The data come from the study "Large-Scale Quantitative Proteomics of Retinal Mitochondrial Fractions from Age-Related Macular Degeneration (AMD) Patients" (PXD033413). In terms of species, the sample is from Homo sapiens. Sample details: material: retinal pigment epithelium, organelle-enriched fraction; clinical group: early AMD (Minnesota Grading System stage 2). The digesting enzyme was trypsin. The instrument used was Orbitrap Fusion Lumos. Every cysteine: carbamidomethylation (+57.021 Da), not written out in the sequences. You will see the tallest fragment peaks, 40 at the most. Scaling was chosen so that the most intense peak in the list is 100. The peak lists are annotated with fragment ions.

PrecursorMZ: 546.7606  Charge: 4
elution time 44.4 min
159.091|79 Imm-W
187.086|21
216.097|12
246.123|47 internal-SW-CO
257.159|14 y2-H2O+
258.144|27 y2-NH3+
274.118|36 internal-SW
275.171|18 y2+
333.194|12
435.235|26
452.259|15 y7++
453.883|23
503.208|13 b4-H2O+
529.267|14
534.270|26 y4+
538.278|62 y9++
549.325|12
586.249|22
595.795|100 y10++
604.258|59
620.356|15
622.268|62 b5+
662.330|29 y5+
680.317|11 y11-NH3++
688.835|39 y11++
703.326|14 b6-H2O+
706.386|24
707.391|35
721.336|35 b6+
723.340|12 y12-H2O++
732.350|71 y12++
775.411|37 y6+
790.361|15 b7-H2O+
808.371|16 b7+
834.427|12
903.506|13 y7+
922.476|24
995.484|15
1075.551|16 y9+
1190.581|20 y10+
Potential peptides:
  KCMTTVSWDGDKLQCVQK - confident
Modified residues: only the fixed ones; Elemental formula: C91H150N26O30S3; Theoretical neutral mass: 2183.0173 Da; Explained intensity: 72%; Bonds covered: 10 of 17; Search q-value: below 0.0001; Observed mass: 2183.013 Da; Order not fixed by the main ion series: K1-T5, G10-D11, C15-V16, Q17-K18